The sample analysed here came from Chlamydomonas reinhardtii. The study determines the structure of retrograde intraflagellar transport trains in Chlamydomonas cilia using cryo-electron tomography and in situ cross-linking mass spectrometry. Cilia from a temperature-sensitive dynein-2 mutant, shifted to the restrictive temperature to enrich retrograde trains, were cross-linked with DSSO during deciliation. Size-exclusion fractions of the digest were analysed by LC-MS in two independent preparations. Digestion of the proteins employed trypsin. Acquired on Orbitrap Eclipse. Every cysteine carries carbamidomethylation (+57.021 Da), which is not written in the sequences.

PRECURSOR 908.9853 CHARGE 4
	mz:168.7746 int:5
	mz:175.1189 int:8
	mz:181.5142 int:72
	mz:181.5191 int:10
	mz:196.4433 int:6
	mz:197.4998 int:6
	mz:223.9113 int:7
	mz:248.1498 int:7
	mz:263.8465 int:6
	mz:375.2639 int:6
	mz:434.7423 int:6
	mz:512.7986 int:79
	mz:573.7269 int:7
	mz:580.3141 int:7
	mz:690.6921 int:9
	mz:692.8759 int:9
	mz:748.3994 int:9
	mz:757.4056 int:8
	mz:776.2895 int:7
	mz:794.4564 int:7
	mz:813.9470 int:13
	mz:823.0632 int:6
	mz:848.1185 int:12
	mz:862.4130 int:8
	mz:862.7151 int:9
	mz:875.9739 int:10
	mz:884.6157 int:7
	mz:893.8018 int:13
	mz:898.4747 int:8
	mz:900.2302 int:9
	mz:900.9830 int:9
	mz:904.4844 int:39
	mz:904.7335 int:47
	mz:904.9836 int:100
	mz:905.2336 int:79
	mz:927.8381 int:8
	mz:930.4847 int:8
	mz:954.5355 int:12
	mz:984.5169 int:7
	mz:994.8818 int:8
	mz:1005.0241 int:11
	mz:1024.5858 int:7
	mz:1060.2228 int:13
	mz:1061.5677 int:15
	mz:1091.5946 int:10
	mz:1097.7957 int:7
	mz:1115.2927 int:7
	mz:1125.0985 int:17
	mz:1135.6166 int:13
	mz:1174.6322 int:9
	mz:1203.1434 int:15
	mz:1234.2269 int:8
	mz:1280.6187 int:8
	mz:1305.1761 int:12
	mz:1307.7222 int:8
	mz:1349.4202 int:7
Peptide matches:
- QTILNLRDHHGVQLDAADAIQAIDPAERVPVTR	fairly confident, 90%
Modifications: none
Chemical formula: C156H258N50O50
Calculated monoisotopic mass: 3631.9183 Da
Bonds covered: 8 of 32
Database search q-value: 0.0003
Stretches of unproven order: Q1-D8, Q13-A17, D18-D24, P25-T32
Marked peaks: 175.1189 is y1, 1024.5858 is y9, 512.7986 is y9++, 875.9739 is y16++, 1125.0985 is y21++, 1174.6322 is y22++, 1203.1434 is y23++, 848.1185 is y24+++, 893.8018 is y25+++, 954.5355 is b8, 1091.5946 is b9, 692.8759 is b12++, 1305.1761 is b24++, 748.3994 is b13-NH3++, 904.4844 is prec-H2O++++, 904.7335 is prec-NH3++++, 904.9836 is prec-NH3++++ M+1, 905.2336 is prec-NH3++++ M+2